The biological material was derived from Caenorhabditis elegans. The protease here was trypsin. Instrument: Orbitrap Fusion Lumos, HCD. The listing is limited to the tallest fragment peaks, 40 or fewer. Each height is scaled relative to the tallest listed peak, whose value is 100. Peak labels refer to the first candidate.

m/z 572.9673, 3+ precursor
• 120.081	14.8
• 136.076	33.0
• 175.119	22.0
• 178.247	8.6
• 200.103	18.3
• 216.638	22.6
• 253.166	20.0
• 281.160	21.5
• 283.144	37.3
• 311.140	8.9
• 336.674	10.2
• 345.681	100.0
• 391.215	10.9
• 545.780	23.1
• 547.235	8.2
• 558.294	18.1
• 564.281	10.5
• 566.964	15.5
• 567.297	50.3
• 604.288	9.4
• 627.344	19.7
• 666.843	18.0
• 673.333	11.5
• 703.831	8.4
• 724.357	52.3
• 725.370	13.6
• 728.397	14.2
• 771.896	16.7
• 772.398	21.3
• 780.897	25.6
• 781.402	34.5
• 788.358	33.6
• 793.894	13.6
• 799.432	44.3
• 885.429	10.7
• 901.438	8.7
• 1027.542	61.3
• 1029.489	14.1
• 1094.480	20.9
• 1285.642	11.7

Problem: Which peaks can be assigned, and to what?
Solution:
| m/z | ion |
|---|---|
| 175.119 | y(1) |
| 216.638 | y(3)^2 |
| 281.160 | y(4)^2 |
| 345.681 | y(5)^2 |
| 545.780 | y(9)^2 |
| 666.843 | y(11)^2 |
| 724.357 | y(12)^2 |
| 627.344 | b(5) |
| 728.397 | b(6) |
| 799.432 | b(7) |
| 1027.542 | b(9) |
| 1285.642 | b(11) |
| 771.896 | b(13)^2 |
| 673.333 | y(5)-NH3 |
| 336.674 | y(5)-H2O^2 |
| 788.358 | y(6)-NH3 |
| 901.438 | y(7)-NH3 |
| 793.894 | y(13)-NH3^2 |
| 253.166 | b(2)-NH3 |
| 391.215 | b(7)-H2O^2 |
| 566.964 | prec-H2O^3 |
| 567.297 | prec-NH3^3 |
| 772.398 | b(13)^2 iso1 |

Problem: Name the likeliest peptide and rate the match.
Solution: IRDLETALDEETRR (confidence 99%)

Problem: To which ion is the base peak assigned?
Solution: The signal at m/z 345.681 corresponds to y(5)^2, namely the last 5 residues (EETRR), charge 2+.